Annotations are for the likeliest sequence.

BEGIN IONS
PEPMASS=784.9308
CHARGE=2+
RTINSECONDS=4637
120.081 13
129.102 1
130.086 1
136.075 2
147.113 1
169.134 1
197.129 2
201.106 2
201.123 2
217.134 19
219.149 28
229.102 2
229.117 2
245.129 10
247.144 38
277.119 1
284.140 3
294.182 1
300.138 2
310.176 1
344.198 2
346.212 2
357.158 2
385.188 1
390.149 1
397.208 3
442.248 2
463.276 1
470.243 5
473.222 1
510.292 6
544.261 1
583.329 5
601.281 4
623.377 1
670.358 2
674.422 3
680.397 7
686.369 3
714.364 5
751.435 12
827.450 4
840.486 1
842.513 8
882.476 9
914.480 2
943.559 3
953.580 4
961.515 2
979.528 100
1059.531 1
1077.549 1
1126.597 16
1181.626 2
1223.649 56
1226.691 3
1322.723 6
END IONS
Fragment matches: 147.11: y1 +K; 310.18: y2 +Y; 397.21: y3 +S; 510.29: y4 +L; 623.38: y5 +I; 680.40: y6 +G; 751.44: y7 +A; 882.48: y8 +M; 979.53: y9 +P; 1126.60: y10 +F; 1223.65: y11 +P; 1322.72: y12 +V; 247.14: b2 +FV; 346.21: b3 +V; 129.10: y1-H2O; 130.09: y1-NH3; 961.52: y9-H2O; 219.15: a2; 169.13: internal-VP-CO; 197.13: internal-VP; 201.11: internal-PM-CO; 201.12: internal-LS; 217.13: internal-PF-CO; 229.10: internal-PM; 245.13: internal-PF; 300.14: internal-PMA; 344.20: internal-VPF; 357.16: internal-PMAG; 470.24: internal-PMAGI; 473.22: internal-PFPM; 544.26: internal-PFPMA; 583.33: internal-PMAGIL; 601.28: internal-PFPMAG; 120.08: imm(F); 136.08: imm(Y)
Peptide call: FVVPFPMAGILSYK
Estimated probability: 99%
Mods: none
Calculated monoisotopic mass: 1567.8473 Da
Intensity explained: 87%
Cleavages seen: 12 of 13
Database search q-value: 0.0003
Order taken from the database: F1-V2

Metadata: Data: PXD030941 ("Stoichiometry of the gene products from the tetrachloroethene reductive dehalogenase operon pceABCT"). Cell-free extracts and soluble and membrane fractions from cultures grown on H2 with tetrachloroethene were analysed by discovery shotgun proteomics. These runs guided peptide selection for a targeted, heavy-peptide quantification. enzyme=trypsin. Instrument of acquisition: Orbitrap Exploris 480.